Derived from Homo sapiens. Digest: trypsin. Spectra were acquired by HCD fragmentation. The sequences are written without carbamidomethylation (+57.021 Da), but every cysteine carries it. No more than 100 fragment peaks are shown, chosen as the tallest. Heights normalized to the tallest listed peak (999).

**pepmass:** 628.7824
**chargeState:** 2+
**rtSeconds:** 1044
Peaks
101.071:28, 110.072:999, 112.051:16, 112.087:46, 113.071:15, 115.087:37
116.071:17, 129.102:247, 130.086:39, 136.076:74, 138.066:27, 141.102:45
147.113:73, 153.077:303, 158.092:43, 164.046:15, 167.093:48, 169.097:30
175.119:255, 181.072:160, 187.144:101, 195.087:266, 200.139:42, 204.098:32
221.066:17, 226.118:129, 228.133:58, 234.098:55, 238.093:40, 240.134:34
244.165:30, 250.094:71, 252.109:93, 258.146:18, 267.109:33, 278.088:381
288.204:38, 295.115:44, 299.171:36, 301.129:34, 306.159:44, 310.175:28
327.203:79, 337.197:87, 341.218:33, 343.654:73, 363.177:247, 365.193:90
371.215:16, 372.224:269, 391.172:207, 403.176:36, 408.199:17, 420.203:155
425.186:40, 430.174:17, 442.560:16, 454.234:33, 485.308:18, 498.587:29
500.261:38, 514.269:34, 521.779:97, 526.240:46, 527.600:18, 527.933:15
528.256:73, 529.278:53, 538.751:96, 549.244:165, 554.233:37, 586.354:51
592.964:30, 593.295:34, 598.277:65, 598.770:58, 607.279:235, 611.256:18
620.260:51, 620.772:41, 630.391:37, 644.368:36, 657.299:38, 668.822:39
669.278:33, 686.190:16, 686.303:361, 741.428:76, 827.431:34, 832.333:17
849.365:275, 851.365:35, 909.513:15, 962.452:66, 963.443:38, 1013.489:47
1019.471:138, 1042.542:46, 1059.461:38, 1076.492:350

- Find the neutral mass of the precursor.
  Mass (neutral) 1255.550 Da, computed as (m/z − 1.00728) × 2.

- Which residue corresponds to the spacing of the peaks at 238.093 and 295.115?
  Peak-to-peak difference 57.022; matches glycine (G), residue mass 57.021.

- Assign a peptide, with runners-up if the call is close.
  [+43.0058]-HGGLYHENMR (confidence 99%)

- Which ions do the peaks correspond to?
  110.072 imm. H, 112.087 imm. R-NH3, 136.076 imm. Y, 153.077 a1, 158.092 y1-NH3, 175.119 y1, 181.072 b1, 228.133 internal GGL, 238.093 b2, 267.109 internal HE, 295.115 b3, 301.129 internal YH, 306.159 y2, 343.654 y5^2, 403.176 y3-NH3, 408.199 b4, 420.203 y3, 425.186 y6^2, 430.174 internal YHE, 538.751 y9^2, 549.244 y4, 669.278 y5-NH3, 686.303 y5, 832.333 y6-NH3, 849.365 y6, 962.452 y7, 1019.471 y8, 1059.461 y9-NH3, 1076.492 y9

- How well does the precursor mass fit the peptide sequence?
  The calculated value is m/z 628.7831, and the resulting error is -1.1 ppm.

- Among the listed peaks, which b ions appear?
  b1, b2, b3 and b4.

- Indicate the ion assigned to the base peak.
  The m/z 110.072 peak is imm. H, meaning the immonium ion of histidine.